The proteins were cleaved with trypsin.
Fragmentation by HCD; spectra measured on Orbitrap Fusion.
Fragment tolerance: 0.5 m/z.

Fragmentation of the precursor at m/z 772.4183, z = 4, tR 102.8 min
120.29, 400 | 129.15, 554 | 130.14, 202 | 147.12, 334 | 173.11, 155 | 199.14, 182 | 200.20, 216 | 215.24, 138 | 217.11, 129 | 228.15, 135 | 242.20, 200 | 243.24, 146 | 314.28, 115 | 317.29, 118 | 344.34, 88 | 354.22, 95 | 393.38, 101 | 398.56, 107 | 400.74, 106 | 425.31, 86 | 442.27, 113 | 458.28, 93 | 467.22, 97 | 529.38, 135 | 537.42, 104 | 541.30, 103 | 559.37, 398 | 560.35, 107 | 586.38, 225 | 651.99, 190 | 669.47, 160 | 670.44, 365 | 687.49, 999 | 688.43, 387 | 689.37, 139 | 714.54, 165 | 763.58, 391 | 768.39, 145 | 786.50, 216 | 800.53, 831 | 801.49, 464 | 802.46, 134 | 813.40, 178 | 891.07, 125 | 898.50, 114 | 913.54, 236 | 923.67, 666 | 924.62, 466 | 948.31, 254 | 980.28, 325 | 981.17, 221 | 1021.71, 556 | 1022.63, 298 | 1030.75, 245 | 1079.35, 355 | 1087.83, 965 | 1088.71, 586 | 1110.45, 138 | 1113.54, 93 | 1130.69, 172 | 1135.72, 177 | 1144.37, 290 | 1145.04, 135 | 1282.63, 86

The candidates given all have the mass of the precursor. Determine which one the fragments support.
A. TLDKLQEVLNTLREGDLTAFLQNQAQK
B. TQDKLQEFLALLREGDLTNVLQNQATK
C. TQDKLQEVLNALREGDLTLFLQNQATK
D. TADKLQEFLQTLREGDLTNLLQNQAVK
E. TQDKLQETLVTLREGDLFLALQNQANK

The peptide is TADKLQEFLQTLREGDLTNLLQNQAVK (D). b and y ions matched in the spectrum: 7 for A, 8 for B, 8 for C, 22 for D and 7 for E.

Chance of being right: 0.99
Assignments: [(147.12, "y1"), (317.29, "y3"), (559.37, "y5"), (687.49, "y6"), (344.34, "y6^2"), (800.53, "y7"), (913.54, "y8"), (173.11, "b2"), (529.38, "b5"), (786.50, "b7"), (467.22, "b8^2"), (923.67, "b16^2"), (980.28, "b17^2"), (1030.75, "b18^2"), (1087.83, "b19^2"), (1144.37, "b20^2"), (129.15, "y1-H2O"), (228.15, "y2-H2O"), (541.30, "y5-H2O"), (669.47, "y6-H2O"), (670.44, "y6-NH3"), (120.29, "immonium F"), (560.35, "y5 M+1"), (688.43, "y6 M+1"), (801.49, "y7 M+1")]